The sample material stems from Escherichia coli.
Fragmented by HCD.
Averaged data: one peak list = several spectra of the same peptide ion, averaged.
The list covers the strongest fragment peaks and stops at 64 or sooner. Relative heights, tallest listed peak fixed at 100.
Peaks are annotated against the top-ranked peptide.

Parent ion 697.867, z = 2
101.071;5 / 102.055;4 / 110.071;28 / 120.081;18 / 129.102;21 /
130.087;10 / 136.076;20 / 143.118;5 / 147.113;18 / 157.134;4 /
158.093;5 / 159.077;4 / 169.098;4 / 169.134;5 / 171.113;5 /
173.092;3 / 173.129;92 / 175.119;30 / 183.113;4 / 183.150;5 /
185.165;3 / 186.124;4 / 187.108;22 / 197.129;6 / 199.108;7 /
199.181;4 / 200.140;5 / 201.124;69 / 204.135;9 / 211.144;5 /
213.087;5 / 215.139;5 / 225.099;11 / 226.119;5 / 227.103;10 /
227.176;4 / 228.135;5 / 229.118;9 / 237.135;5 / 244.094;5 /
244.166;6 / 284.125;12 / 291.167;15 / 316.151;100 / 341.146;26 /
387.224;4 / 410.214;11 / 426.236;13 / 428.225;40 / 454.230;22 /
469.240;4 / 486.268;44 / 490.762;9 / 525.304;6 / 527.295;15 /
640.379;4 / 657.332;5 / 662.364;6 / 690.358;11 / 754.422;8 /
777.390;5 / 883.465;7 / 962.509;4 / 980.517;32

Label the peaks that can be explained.
y1 +K at 147.113; y2 +G at 204.135; y3 +S at 291.167; y4 +H at 428.225; y5 +V at 527.295; y6 +I at 640.379; y7 +N at 754.422; y8 +E at 883.465; y9 +P at 980.517; y9(2+) at 490.762; b2 +SL at 201.124; b3 +D at 316.151; y1-H2O at 129.102; y1-NH3 at 130.087; y2-H2O at 186.124; y2-NH3 at 187.108; y4-H2O at 410.214; y9-H2O at 962.509; b2-H2O at 183.113; a2 at 173.129; internal VP-CO at 169.134; internal VP at 197.129; internal PE-CO at 199.108; internal NI-CO at 200.140; internal HS at 225.099; internal PE at 227.103; internal NI at 228.135; internal LD at 229.118; internal VH at 237.135; internal EN at 244.094; internal PEN at 341.146; internal PENI at 454.230; internal PENIVH at 690.358; imm E at 102.055; imm H at 110.071

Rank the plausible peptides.
1. SLDVPENIVHSGK (secure)

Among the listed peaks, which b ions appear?
b2 and b3.

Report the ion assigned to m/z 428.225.
What appears at m/z 428.225 is y4, namely the last 4 residues (HSGK), charge 1+.